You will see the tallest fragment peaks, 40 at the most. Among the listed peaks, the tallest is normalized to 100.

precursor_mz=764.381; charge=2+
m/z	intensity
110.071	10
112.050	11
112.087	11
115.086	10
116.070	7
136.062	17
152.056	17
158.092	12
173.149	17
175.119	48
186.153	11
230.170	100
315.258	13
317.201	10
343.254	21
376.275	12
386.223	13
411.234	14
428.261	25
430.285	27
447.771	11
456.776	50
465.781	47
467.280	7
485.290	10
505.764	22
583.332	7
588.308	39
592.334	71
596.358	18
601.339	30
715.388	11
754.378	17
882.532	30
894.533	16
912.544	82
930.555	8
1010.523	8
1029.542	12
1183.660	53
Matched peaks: 175.119 is y1 +R, 317.201 is b1 +[+229.1629]-S, 158.092 is y1-NH3, 715.388 is precursor-H3PO4^2, 110.071 is H immonium, 112.087 is R-NH3 immonium, 230.170 is whole tag
Top candidate: [+229.1629]-SHGLEPAAPS[+79.9663]PR (prob. 0.50); alternatively [+229.1629]-ARES[+79.9663]ENTIAAR picked at isotope +1 (prob. 0.05); alternatively something else (prob. 0.45)
Observed mass: 1526.747 Da

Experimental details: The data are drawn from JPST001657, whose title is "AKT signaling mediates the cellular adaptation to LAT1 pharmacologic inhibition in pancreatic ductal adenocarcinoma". Material from Homo sapiens was analysed. enzyme=trypsin. Spectra from Q Exactive.